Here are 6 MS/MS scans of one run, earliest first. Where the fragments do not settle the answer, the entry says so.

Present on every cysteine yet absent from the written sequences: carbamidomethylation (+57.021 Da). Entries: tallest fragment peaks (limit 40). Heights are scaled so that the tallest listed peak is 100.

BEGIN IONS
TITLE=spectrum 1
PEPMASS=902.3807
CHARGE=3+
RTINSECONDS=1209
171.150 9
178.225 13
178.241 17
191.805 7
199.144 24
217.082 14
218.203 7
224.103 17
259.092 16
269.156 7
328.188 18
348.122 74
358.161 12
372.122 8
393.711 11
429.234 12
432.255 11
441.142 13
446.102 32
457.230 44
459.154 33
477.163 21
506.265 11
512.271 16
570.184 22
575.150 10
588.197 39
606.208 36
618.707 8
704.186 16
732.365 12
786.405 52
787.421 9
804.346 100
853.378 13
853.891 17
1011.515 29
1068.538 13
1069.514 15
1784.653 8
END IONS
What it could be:
* S(+79.97)CSGPGPGSSSGSGPGPGSGPGAPAADKER, unlikely, 20%
* SCS(+79.97)GPGPGSSSGSGPGPGSGPGAPAADKER, unlikely, 10%
* SCSGPGPGSSSGS(+79.97)GPGPGSGPGAPAADKER, unlikely, 5%
* SCSGPGPGS(+79.97)SSGSGPGPGSGPGAPAADKER, unlikely, 5%
The doubt is over which residue is modified.
Marked peaks under the best match: y7++ = 393.711, y8++ = 429.234, y3+ = 432.255, y10++ = 506.265, y16++ = 732.365, y7+ = 786.405, y10+ = 1011.515, y11+ = 1068.538

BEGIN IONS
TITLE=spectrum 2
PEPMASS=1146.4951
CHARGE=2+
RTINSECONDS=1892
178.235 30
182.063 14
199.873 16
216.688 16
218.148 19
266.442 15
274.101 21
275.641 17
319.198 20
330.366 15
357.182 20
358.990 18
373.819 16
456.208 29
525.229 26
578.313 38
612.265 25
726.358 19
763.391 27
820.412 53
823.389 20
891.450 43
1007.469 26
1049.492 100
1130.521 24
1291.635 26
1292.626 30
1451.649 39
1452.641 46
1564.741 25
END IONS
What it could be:
* SSSIS(+79.97)GEICGSQQAGGGAGTTTAK, unlikely, 30%
* SSS(+79.97)ISGEICGSQQAGGGAGTTTAK, unlikely, 25%
* SS(+79.97)SISGEICGSQQAGGGAGTTTAK, unlikely, 20%
* S(+79.97)SSISGEICGSQQAGGGAGTTTAK, unlikely, 15%
The doubt is over which residue is modified.
Marked peaks under the best match: y2+ = 218.148, y3+ = 319.198, y6+ = 578.313, y9+ = 763.391, y10+ = 820.412, y11+ = 891.450, y15+ = 1291.635, y16+ = 1451.649, y16+ 13C = 1452.641, y17+ = 1564.741

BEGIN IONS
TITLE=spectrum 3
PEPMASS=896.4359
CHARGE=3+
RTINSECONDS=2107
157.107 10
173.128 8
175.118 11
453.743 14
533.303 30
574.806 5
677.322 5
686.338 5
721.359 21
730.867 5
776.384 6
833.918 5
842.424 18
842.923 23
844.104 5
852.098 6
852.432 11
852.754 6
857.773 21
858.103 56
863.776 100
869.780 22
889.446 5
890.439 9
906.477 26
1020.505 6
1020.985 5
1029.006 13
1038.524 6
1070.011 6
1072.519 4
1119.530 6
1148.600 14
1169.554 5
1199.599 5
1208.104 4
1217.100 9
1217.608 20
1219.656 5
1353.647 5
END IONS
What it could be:
* RPVVTTHDLEAPSRANS(+79.97)QDSLASR, possible, 55%
* RPVVTTHDLEAPS(+79.97)RANSQDSLASR, unlikely, 35%
The doubt is over which residue is modified.
Marked peaks under the best match: y1-H2O+ = 157.107, y1+ = 175.118, b8++ = 453.743, y5+ = 533.303, b10++ = 574.806, y14-H3PO4++ = 721.359, y7+ = 776.384, y16-H3PO4++ = 842.424, y16-H3PO4++ 13C = 842.923, precursor-H3PO4+++ = 863.776, b8-NH3+ = 889.446, precursor-H2O+++ = 890.439, b8+ = 906.477, b19-H3PO4++ = 1029.006, b20-H3PO4++ = 1072.519, b10+ = 1148.600, b21-NH3++ = 1169.554, b23-H3PO4++ = 1208.104, y23-H3PO4++ = 1217.100, y23-H3PO4++ 13C = 1217.608, b11+ = 1219.656

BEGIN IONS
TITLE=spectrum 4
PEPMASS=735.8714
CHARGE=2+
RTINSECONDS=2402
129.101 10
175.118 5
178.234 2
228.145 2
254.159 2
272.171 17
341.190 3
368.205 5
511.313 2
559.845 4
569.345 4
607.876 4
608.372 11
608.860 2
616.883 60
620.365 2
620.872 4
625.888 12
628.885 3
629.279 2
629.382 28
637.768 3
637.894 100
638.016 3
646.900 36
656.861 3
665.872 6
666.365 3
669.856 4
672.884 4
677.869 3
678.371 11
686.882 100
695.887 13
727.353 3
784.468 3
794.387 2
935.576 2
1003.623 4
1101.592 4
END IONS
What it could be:
* RAAS(+79.97)ALLLRS(+79.97)PR, probable, 90%
Calculated monoisotopic mass: 1469.7269 Da | Precursor error: +0.9 ppm | Residues whose order the peaks leave open: R1-A2, A3-S10
Marked peaks: y1+ = 175.118, b2+ = 228.145, y2-H2O+ = 254.159, y2+ = 272.171, y3-H3PO4+ = 341.190, b4-H3PO4+ = 368.205, precursor-H3PO4++ = 686.882, precursor-NH3++ = 727.353, b10-H3PO4+ = 1101.592

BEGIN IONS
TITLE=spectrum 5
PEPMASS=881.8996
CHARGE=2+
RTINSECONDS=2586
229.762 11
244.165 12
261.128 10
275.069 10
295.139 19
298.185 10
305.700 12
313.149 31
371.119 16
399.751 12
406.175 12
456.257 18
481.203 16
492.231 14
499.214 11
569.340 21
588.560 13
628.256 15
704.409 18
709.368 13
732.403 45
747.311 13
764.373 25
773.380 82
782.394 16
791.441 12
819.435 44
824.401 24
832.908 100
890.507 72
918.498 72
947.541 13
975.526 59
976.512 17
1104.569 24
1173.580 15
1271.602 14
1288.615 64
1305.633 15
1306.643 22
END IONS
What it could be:
* RLGELYSVGES(+79.97)DKET, confident, 99%
Calculated monoisotopic mass: 1761.7822 Da | Precursor error: +1.4 ppm | Residues whose order the peaks leave open: R1-L2, G3-E4, D12-T15
Marked peaks: b4+ = 456.257, y4+ = 492.231, b5+ = 569.340, a6+ = 704.409, b6+ = 732.403, y13++ = 747.311, b14-H3PO4++ = 773.380, a7+ = 791.441, b7+ = 819.435, precursor-H3PO4++ = 832.908, a8+ = 890.507, b8+ = 918.498, b9+ = 975.526, b10+ = 1104.569, b11-H3PO4+ = 1173.580, b12-H3PO4+ = 1288.615

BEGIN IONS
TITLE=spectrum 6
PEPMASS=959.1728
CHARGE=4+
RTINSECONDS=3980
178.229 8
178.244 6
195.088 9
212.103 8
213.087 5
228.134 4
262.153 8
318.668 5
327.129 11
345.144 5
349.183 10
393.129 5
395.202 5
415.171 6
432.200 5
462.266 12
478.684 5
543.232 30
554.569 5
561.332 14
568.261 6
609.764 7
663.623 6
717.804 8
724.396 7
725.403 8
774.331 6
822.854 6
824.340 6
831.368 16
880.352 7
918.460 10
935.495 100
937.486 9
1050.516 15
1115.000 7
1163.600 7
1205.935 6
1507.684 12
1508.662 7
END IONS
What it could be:
* HGGYQPS(+79.97)DEHKTDLNPDNLQGGDDLDPNYVLSSR, likely, 80%
* HGGYQPSDEHKT(+79.97)DLNPDNLQGGDDLDPNYVLSSR, unlikely, 10%
The doubt is over which residue is modified.
Marked peaks under the best match: b2+ = 195.088, int. NP = 212.103, int. PD = 213.087, int. LN = 228.134, y2+ = 262.153, int. NPD = 327.129, y3+ = 349.183, int. EHK = 395.202, b4+ = 415.171, y4+ = 462.266, b5+ = 543.232, y5+ = 561.332, b11-H3PO4++ = 609.764, b13-H3PO4++ = 717.804, y6+ = 724.396, b8-H3PO4+ = 824.340, b15-H3PO4++ = 831.368, b15++ = 880.352, y8-NH3+ = 918.460, y8+ = 935.495, y9+ = 1050.516, b20-H3PO4++ = 1115.000, y10+ = 1163.600, y14+ = 1507.684

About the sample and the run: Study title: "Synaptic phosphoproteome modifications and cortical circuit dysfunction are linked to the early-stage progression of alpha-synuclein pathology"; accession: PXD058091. The biological material was derived from Mus musculus. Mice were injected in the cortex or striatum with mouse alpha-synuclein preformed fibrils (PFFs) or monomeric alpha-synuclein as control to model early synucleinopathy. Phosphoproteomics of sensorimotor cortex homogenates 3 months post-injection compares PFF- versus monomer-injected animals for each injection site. Sample details: strain: C57; material: sensorimotor cortex homogenate; treatment: alpha-synuclein preformed fibrils; time: 3 months post-injection; extract: phosphopeptide enrichment (PolyMAC). enzyme=trypsin. Run on Orbitrap Fusion Lumos, fragmented with HCD.